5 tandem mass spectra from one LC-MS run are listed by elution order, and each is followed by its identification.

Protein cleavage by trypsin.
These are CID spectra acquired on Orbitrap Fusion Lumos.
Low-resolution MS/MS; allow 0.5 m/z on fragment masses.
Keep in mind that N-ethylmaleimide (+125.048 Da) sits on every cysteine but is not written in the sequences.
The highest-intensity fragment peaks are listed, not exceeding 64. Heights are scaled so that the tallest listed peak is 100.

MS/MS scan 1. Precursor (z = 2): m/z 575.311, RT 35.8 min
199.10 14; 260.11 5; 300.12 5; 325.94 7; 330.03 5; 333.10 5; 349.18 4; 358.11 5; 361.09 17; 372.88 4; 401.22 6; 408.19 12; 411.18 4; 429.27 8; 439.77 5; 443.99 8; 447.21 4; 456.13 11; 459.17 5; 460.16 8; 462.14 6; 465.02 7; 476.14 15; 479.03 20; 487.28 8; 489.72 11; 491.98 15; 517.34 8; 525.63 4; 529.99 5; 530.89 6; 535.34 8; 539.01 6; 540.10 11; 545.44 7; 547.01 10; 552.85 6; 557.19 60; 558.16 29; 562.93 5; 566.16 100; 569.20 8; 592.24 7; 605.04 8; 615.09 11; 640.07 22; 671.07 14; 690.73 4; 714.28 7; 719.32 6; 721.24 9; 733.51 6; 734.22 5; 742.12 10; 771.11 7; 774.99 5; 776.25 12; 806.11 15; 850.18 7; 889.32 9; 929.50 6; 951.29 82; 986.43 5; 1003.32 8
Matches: {"VVTEEIAFNK": "99%"}
Chemical formula: C52H84N12O17
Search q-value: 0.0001
Interpreted peaks:
199.10 14 [b2]; 260.11 5 [unassigned]; 300.12 5 [b3]; 325.94 7 [unassigned]; 330.03 5 [unassigned]; 333.10 5 [unassigned]; 349.18 4 [unassigned]; 358.11 5 [unassigned]; 361.09 17 [y6(2+)]; 372.88 4 [unassigned]; 401.22 6 [a4]; 408.19 12 [y3]; 411.18 4 [b4-H2O]; 429.27 8 [b4]; 439.77 5 [unassigned]; 443.99 8 [unassigned]; 447.21 4 [unassigned]; 456.13 11 [unassigned]; 459.17 5 [unassigned]; 460.16 8 [unassigned]; 462.14 6 [y4-NH3]; 465.02 7 [unassigned]; 476.14 15 [y8(2+)]; 479.03 20 [y4]; 487.28 8 [unassigned]; 489.72 11 [unassigned]; 491.98 15 [unassigned]; 517.34 8 [unassigned]; 525.63 4 [unassigned]; 529.99 5 [unassigned]; 530.89 6 [unassigned]; 535.34 8 [unassigned]; 539.01 6 [unassigned]; 540.10 11 [b5-H2O]; 545.44 7 [unassigned]; 547.01 10 [unassigned]; 552.85 6 [unassigned]; 557.19 60 [unassigned]; 558.16 29 [unassigned]; 562.93 5 [unassigned]; 566.16 100 [precursor-H2O(2+)]; 569.20 8 [unassigned]; 592.24 7 [y5]; 605.04 8 [unassigned]; 615.09 11 [unassigned]; 640.07 22 [unassigned]; 671.07 14 [b6]; 690.73 4 [unassigned]; 714.28 7 [a7]; 719.32 6 [unassigned]; 721.24 9 [y6]; 733.51 6 [unassigned]; 734.22 5 [unassigned]; 742.12 10 [b7]; 771.11 7 [unassigned]; 774.99 5 [unassigned]; 776.25 12 [unassigned]; 806.11 15 [unassigned]; 850.18 7 [y7]; 889.32 9 [b8]; 929.50 6 [unassigned]; 951.29 82 [y8]; 986.43 5 [b9-NH3]; 1003.32 8 [b9]

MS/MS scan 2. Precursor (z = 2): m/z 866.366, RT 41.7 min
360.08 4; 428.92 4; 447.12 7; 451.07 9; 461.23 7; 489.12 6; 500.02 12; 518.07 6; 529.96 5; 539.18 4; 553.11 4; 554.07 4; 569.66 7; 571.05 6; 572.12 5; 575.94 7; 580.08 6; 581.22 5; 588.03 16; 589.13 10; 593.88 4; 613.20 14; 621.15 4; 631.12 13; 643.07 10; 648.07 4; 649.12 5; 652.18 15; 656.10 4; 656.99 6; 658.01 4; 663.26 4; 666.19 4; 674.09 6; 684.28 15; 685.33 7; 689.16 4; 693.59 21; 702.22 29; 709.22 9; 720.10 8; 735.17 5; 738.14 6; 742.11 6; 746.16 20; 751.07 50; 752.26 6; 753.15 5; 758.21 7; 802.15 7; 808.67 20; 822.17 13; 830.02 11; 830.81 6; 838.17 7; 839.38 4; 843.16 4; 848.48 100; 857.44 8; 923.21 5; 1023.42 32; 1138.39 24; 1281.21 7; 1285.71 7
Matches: {"DDDTFDYNGTHYIR": "99%"}
Chemical formula: C75H102N20O28
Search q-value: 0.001
Interpreted peaks:
360.08 4 [unassigned]; 428.92 4 [b4-H2O]; 447.12 7 [b4]; 451.07 9 [y3]; 461.23 7 [unassigned]; 489.12 6 [unassigned]; 500.02 12 [unassigned]; 518.07 6 [unassigned]; 529.96 5 [unassigned]; 539.18 4 [unassigned]; 553.11 4 [unassigned]; 554.07 4 [unassigned]; 569.66 7 [y9(2+)]; 571.05 6 [unassigned]; 572.12 5 [unassigned]; 575.94 7 [b5-H2O]; 580.08 6 [unassigned]; 581.22 5 [unassigned]; 588.03 16 [y4]; 589.13 10 [unassigned]; 593.88 4 [unassigned]; 613.20 14 [unassigned]; 621.15 4 [unassigned]; 631.12 13 [unassigned]; 643.07 10 [y10(2+)]; 648.07 4 [unassigned]; 649.12 5 [unassigned]; 652.18 15 [unassigned]; 656.10 4 [unassigned]; 656.99 6 [unassigned]; 658.01 4 [unassigned]; 663.26 4 [unassigned]; 666.19 4 [unassigned]; 674.09 6 [unassigned]; 684.28 15 [unassigned]; 685.33 7 [unassigned]; 689.16 4 [y5]; 693.59 21 [y11(2+)]; 702.22 29 [unassigned]; 709.22 9 [b6]; 720.10 8 [unassigned]; 735.17 5 [unassigned]; 738.14 6 [unassigned]; 742.11 6 [unassigned]; 746.16 20 [y6]; 751.07 50 [y12(2+)]; 752.26 6 [unassigned]; 753.15 5 [unassigned]; 758.21 7 [unassigned]; 802.15 7 [unassigned]; 808.67 20 [y13(2+)]; 822.17 13 [unassigned]; 830.02 11 [unassigned]; 830.81 6 [unassigned]; 838.17 7 [unassigned]; 839.38 4 [unassigned]; 843.16 4 [unassigned]; 848.48 100 [unassigned]; 857.44 8 [precursor-H2O(2+)]; 923.21 5 [unassigned]; 1023.42 32 [y8]; 1138.39 24 [y9]; 1281.21 7 [b11]; 1285.71 7 [unassigned]

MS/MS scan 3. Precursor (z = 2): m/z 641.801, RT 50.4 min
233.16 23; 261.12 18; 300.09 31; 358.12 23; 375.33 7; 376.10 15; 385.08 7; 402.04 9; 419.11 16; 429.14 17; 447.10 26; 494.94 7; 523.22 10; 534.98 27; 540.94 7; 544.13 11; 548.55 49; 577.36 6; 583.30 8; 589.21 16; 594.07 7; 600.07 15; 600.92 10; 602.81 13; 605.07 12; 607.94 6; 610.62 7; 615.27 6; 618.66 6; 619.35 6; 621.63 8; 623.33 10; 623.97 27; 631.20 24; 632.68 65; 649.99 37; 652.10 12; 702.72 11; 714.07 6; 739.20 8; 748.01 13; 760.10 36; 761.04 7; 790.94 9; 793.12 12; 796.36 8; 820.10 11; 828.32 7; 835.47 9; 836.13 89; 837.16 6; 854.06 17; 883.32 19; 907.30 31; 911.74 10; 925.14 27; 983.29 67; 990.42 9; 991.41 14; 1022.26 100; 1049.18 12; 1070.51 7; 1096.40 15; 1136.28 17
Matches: {"FLDFESDAPNK": "99%"}
Chemical formula: C58H83N13O20
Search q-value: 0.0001
Interpreted peaks:
233.16 23 [a2]; 261.12 18 [y2 or b2]; 300.09 31 [unassigned]; 358.12 23 [y3]; 375.33 7 [unassigned]; 376.10 15 [b3]; 385.08 7 [unassigned]; 402.04 9 [unassigned]; 419.11 16 [unassigned]; 429.14 17 [y4]; 447.10 26 [unassigned]; 494.94 7 [unassigned]; 523.22 10 [b4]; 534.98 27 [unassigned]; 540.94 7 [unassigned]; 544.13 11 [y5]; 548.55 49 [unassigned]; 577.36 6 [unassigned]; 583.30 8 [unassigned]; 589.21 16 [unassigned]; 594.07 7 [unassigned]; 600.07 15 [unassigned]; 600.92 10 [unassigned]; 602.81 13 [unassigned]; 605.07 12 [unassigned]; 607.94 6 [unassigned]; 610.62 7 [unassigned]; 615.27 6 [unassigned]; 618.66 6 [unassigned]; 619.35 6 [unassigned]; 621.63 8 [unassigned]; 623.33 10 [unassigned]; 623.97 27 [unassigned]; 631.20 24 [y6]; 632.68 65 [precursor-H2O(2+)]; 649.99 37 [unassigned]; 652.10 12 [b5]; 702.72 11 [unassigned]; 714.07 6 [unassigned]; 739.20 8 [b6]; 748.01 13 [unassigned]; 760.10 36 [y7]; 761.04 7 [y7 M+1]; 790.94 9 [unassigned]; 793.12 12 [unassigned]; 796.36 8 [unassigned]; 820.10 11 [unassigned]; 828.32 7 [unassigned]; 835.47 9 [unassigned]; 836.13 89 [b7-H2O]; 837.16 6 [b7-H2O M+1]; 854.06 17 [b7]; 883.32 19 [unassigned]; 907.30 31 [y8]; 911.74 10 [unassigned]; 925.14 27 [b8]; 983.29 67 [unassigned]; 990.42 9 [unassigned]; 991.41 14 [unassigned]; 1022.26 100 [y9]; 1049.18 12 [unassigned]; 1070.51 7 [unassigned]; 1096.40 15 [unassigned]; 1136.28 17 [b10]

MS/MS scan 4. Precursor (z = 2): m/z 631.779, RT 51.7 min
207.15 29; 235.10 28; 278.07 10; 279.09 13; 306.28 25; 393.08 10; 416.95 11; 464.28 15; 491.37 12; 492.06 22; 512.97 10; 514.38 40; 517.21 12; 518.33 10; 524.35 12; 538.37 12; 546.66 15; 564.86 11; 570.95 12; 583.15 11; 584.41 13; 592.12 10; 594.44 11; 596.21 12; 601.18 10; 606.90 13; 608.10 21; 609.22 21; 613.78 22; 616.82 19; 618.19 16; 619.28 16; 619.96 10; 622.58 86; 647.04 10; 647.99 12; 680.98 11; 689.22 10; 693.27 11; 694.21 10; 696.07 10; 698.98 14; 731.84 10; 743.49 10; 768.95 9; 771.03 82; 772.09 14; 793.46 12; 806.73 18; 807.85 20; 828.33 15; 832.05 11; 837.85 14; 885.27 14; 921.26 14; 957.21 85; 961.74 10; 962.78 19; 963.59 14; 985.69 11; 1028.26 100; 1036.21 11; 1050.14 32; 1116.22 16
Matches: {"SFAWYNTDMK": "99%"}
Chemical formula: C58H79N13O17S
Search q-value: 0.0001
Interpreted peaks:
207.15 29 [unassigned]; 235.10 28 [b2]; 278.07 10 [y2 or a3]; 279.09 13 [unassigned]; 306.28 25 [unassigned]; 393.08 10 [y3]; 416.95 11 [unassigned]; 464.28 15 [unassigned]; 491.37 12 [unassigned]; 492.06 22 [b4]; 512.97 10 [unassigned]; 514.38 40 [y8(2+)]; 517.21 12 [unassigned]; 518.33 10 [unassigned]; 524.35 12 [unassigned]; 538.37 12 [unassigned]; 546.66 15 [unassigned]; 564.86 11 [unassigned]; 570.95 12 [unassigned]; 583.15 11 [unassigned]; 584.41 13 [unassigned]; 592.12 10 [unassigned]; 594.44 11 [unassigned]; 596.21 12 [unassigned]; 601.18 10 [unassigned]; 606.90 13 [unassigned]; 608.10 21 [y5]; 609.22 21 [unassigned]; 613.78 22 [unassigned]; 616.82 19 [unassigned]; 618.19 16 [unassigned]; 619.28 16 [unassigned]; 619.96 10 [unassigned]; 622.58 86 [precursor-H2O(2+)]; 647.04 10 [unassigned]; 647.99 12 [unassigned]; 680.98 11 [unassigned]; 689.22 10 [unassigned]; 693.27 11 [unassigned]; 694.21 10 [unassigned]; 696.07 10 [unassigned]; 698.98 14 [unassigned]; 731.84 10 [unassigned]; 743.49 10 [unassigned]; 768.95 9 [unassigned]; 771.03 82 [y6]; 772.09 14 [y6 M+1]; 793.46 12 [unassigned]; 806.73 18 [unassigned]; 807.85 20 [unassigned]; 828.33 15 [unassigned]; 832.05 11 [unassigned]; 837.85 14 [unassigned]; 885.27 14 [unassigned]; 921.26 14 [unassigned]; 957.21 85 [y7]; 961.74 10 [unassigned]; 962.78 19 [unassigned]; 963.59 14 [unassigned]; 985.69 11 [unassigned]; 1028.26 100 [y8]; 1036.21 11 [unassigned]; 1050.14 32 [unassigned]; 1116.22 16 [b9]

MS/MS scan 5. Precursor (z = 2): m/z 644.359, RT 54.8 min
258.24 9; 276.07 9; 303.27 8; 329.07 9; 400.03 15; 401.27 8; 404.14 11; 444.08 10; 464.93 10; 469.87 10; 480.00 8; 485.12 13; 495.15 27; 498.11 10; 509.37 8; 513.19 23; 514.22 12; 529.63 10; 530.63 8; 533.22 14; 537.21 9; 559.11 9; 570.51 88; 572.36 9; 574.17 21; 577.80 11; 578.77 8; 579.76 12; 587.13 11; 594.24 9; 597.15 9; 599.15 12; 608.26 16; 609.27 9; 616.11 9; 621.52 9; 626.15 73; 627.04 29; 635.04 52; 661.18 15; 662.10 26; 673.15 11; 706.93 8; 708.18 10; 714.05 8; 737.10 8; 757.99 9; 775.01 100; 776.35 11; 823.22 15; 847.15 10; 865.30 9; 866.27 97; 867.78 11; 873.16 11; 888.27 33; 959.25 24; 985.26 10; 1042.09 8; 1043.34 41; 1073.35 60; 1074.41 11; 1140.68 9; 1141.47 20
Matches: {"TINAIIEETGVK": "99%"}
Chemical formula: C56H98N14O20
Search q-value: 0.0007
Interpreted peaks:
258.24 9 [unassigned]; 276.07 9 [unassigned]; 303.27 8 [y3]; 329.07 9 [b3]; 400.03 15 [b4]; 401.27 8 [unassigned]; 404.14 11 [y4]; 444.08 10 [unassigned]; 464.93 10 [unassigned]; 469.87 10 [unassigned]; 480.00 8 [unassigned]; 485.12 13 [a5]; 495.15 27 [b5-H2O]; 498.11 10 [unassigned]; 509.37 8 [unassigned]; 513.19 23 [b5]; 514.22 12 [unassigned]; 529.63 10 [unassigned]; 530.63 8 [unassigned]; 533.22 14 [y5]; 537.21 9 [y10(2+)]; 559.11 9 [unassigned]; 570.51 88 [unassigned]; 572.36 9 [unassigned]; 574.17 21 [unassigned]; 577.80 11 [unassigned]; 578.77 8 [unassigned]; 579.76 12 [unassigned]; 587.13 11 [unassigned]; 594.24 9 [unassigned]; 597.15 9 [unassigned]; 599.15 12 [unassigned]; 608.26 16 [b6-H2O]; 609.27 9 [unassigned]; 616.11 9 [unassigned]; 621.52 9 [unassigned]; 626.15 73 [b6]; 627.04 29 [b6 M+1]; 635.04 52 [precursor-H2O(2+)]; 661.18 15 [unassigned]; 662.10 26 [y6]; 673.15 11 [unassigned]; 706.93 8 [unassigned]; 708.18 10 [unassigned]; 714.05 8 [unassigned]; 737.10 8 [b7-H2O]; 757.99 9 [unassigned]; 775.01 100 [y7]; 776.35 11 [unassigned]; 823.22 15 [unassigned]; 847.15 10 [unassigned]; 865.30 9 [unassigned]; 866.27 97 [b8-H2O]; 867.78 11 [unassigned]; 873.16 11 [unassigned]; 888.27 33 [y8]; 959.25 24 [y9]; 985.26 10 [b9]; 1042.09 8 [unassigned]; 1043.34 41 [unassigned]; 1073.35 60 [y10]; 1074.41 11 [y10 M+1]; 1140.68 9 [unassigned]; 1141.47 20 [b11]